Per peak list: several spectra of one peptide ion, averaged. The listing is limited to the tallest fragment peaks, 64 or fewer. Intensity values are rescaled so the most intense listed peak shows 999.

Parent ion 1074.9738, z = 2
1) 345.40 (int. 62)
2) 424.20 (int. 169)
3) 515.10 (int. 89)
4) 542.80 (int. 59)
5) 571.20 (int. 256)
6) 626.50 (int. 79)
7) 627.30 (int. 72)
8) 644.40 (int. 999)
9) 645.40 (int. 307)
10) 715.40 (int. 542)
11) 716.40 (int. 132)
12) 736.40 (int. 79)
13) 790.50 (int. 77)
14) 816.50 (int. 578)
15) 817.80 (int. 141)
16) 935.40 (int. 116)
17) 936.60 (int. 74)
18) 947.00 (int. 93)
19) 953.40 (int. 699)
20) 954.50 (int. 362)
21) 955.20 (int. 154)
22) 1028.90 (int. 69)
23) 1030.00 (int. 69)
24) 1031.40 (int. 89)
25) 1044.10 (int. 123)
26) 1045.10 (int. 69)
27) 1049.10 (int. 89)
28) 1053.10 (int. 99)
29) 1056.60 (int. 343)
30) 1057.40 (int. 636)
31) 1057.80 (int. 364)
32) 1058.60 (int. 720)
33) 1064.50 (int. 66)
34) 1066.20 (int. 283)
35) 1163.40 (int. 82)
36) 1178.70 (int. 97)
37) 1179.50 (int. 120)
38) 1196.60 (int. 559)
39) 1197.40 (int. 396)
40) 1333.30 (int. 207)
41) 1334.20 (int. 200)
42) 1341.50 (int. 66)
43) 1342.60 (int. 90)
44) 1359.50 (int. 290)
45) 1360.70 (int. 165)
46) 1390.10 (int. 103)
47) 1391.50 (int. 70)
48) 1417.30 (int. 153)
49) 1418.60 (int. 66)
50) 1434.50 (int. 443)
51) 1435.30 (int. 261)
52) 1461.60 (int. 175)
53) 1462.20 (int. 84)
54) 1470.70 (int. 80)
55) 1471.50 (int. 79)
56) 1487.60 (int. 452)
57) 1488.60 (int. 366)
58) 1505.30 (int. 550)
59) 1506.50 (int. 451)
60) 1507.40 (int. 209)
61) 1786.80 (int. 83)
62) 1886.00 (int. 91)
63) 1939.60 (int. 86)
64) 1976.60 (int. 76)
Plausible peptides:
1) Q[Gln->pyro-Glu]ENC[Carbamidomethyl]FQYNEHTAPTTVAR 99%
Modifications: cyclisation to pyroglutamate on Q1 and carbamidomethylation on C4
Formula: C91H133N27O32S
Matched intensity: 57%
Source protein: Uncharacterized WD repeat-containing protein C9G1.05 (SPAC9G1.05, O14301)
Protein's organism: Schizosaccharomyces pombe
Residues the ladder does not order: Q1-E2, N3-C4, N8-H10, P13-T15, V16-R18
Ion assignments:
1) 345.40 (int. 62) [y3]
2) 424.20 (int. 169) [?]
3) 515.10 (int. 89) [b4]
4) 542.80 (int. 59) [?]
5) 571.20 (int. 256) [?]
6) 626.50 (int. 79) [y6-H2O]
7) 627.30 (int. 72) [?]
8) 644.40 (int. 999) [y6]
9) 645.40 (int. 307) [y6 13C]
10) 715.40 (int. 542) [y7]
11) 716.40 (int. 132) [y7 13C]
12) 736.40 (int. 79) [?]
13) 790.50 (int. 77) [b6]
14) 816.50 (int. 578) [y8]
15) 817.80 (int. 141) [y14++]
16) 935.40 (int. 116) [b7-H2O or y9-H2O]
17) 936.60 (int. 74) [?]
18) 947.00 (int. 93) [?]
19) 953.40 (int. 699) [y9 or b7]
20) 954.50 (int. 362) [?]
21) 955.20 (int. 154) [y16++]
22) 1028.90 (int. 69) [?]
23) 1030.00 (int. 69) [?]
24) 1031.40 (int. 89) [?]
25) 1044.10 (int. 123) [?]
26) 1045.10 (int. 69) [?]
27) 1049.10 (int. 89) [?]
28) 1053.10 (int. 99) [?]
29) 1056.60 (int. 343) [?]
30) 1057.40 (int. 636) [?]
31) 1057.80 (int. 364) [?]
32) 1058.60 (int. 720) [?]
33) 1064.50 (int. 66) [y10-H2O]
34) 1066.20 (int. 283) [precursor-H2O++]
35) 1163.40 (int. 82) [?]
36) 1178.70 (int. 97) [?]
37) 1179.50 (int. 120) [y11-NH3 or b9-NH3]
38) 1196.60 (int. 559) [y11]
39) 1197.40 (int. 396) [y11 13C]
40) 1333.30 (int. 207) [b10]
41) 1334.20 (int. 200) [b10 13C]
42) 1341.50 (int. 66) [y12-H2O]
43) 1342.60 (int. 90) [y12-NH3]
44) 1359.50 (int. 290) [y12]
45) 1360.70 (int. 165) [y12 13C]
46) 1390.10 (int. 103) [?]
47) 1391.50 (int. 70) [?]
48) 1417.30 (int. 153) [?]
49) 1418.60 (int. 66) [?]
50) 1434.50 (int. 443) [b11]
51) 1435.30 (int. 261) [b11 13C]
52) 1461.60 (int. 175) [?]
53) 1462.20 (int. 84) [?]
54) 1470.70 (int. 80) [y13-NH3]
55) 1471.50 (int. 79) [y13-NH3 13C]
56) 1487.60 (int. 452) [y13]
57) 1488.60 (int. 366) [y13 13C]
58) 1505.30 (int. 550) [?]
59) 1506.50 (int. 451) [?]
60) 1507.40 (int. 209) [?]
61) 1786.80 (int. 83) [b15-H2O]
62) 1886.00 (int. 91) [?]
63) 1939.60 (int. 86) [?]
64) 1976.60 (int. 76) [?]

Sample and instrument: Organism of origin: Schizosaccharomyces pombe. Fragment ions were generated by CID. Low-resolution MS/MS; allow 0.5 m/z on fragment masses.